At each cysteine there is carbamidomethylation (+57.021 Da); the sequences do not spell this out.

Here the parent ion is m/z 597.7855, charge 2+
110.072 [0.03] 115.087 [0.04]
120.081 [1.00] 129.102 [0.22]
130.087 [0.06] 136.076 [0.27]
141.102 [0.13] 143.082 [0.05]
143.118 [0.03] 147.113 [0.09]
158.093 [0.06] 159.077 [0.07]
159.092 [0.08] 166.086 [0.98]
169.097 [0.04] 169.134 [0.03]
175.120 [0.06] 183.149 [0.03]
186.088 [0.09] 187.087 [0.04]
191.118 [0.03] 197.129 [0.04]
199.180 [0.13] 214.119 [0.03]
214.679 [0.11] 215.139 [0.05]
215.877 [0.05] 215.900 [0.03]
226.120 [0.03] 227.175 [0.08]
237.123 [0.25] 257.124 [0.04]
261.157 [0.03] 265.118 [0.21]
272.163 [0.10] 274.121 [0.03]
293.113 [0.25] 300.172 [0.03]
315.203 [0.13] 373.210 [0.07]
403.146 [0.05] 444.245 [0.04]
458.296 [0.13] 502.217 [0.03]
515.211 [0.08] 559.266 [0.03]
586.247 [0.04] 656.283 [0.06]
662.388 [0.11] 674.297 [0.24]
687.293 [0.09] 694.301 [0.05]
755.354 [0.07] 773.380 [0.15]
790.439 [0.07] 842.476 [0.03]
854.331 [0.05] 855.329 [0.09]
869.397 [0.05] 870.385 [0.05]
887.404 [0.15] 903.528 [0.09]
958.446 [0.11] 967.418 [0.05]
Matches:
1) TGITADDVNAAF: 0.99
PTMs: none
Bond coverage: 10 of 11
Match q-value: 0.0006
Protein's organism: Brachypodium distachyon
Specificity: one end was not made by the enzyme
Residues the ladder does not order: T1-G2
Peak annotations:
110.072 [0.03][?] 115.087 [0.04][int AA-CO]
120.081 [1.00][imm(F)] 129.102 [0.22][?]
130.087 [0.06][?] 136.076 [0.27][?]
141.102 [0.13][?] 143.082 [0.05][int AA]
143.118 [0.03][?] 147.113 [0.09][?]
158.093 [0.06][int NA-CO] 159.077 [0.07][b2]
159.092 [0.08][?] 166.086 [0.98][y1]
169.097 [0.04][?] 169.134 [0.03][?]
175.120 [0.06][?] 183.149 [0.03][?]
186.088 [0.09][int NA] 187.087 [0.04][?]
191.118 [0.03][?] 197.129 [0.04][int IT-H2O]
199.180 [0.13][?] 214.119 [0.03][int VN]
214.679 [0.11][?] 215.139 [0.05][int IT]
215.877 [0.05][?] 215.900 [0.03][?]
226.120 [0.03][?] 227.175 [0.08][?]
237.123 [0.25][y2] 257.124 [0.04][int NAA]
261.157 [0.03][?] 265.118 [0.21][?]
272.163 [0.10][b3] 274.121 [0.03][?]
293.113 [0.25][?] 300.172 [0.03][?]
315.203 [0.13][?] 373.210 [0.07][b4]
403.146 [0.05][int TADD] 444.245 [0.04][b5]
458.296 [0.13][?] 502.217 [0.03][?]
515.211 [0.08][?] 559.266 [0.03][b6]
586.247 [0.04][?] 656.283 [0.06][b7-H2O]
662.388 [0.11][?] 674.297 [0.24][b7]
687.293 [0.09][?] 694.301 [0.05][?]
755.354 [0.07][b8-H2O] 773.380 [0.15][b8]
790.439 [0.07][?] 842.476 [0.03][?]
854.331 [0.05][?] 855.329 [0.09][?]
869.397 [0.05][b9-H2O] 870.385 [0.05][b9-NH3]
887.404 [0.15][b9] 903.528 [0.09][?]
958.446 [0.11][b10] 967.418 [0.05][?]

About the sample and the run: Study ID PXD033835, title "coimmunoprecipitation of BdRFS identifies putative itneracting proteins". Sample from Brachypodium distachyon. Experimental condition: material: leaf; health: healthy; extract: co-immunoprecipitation eluate, in-gel trypsin digest. Proteins were proteolysed with trypsin. Tandem mass spectra were obtained on Q Exactive HF. The peak lists were processed by MaxQuant, which moves fragments of known charge to their 1+ m/z.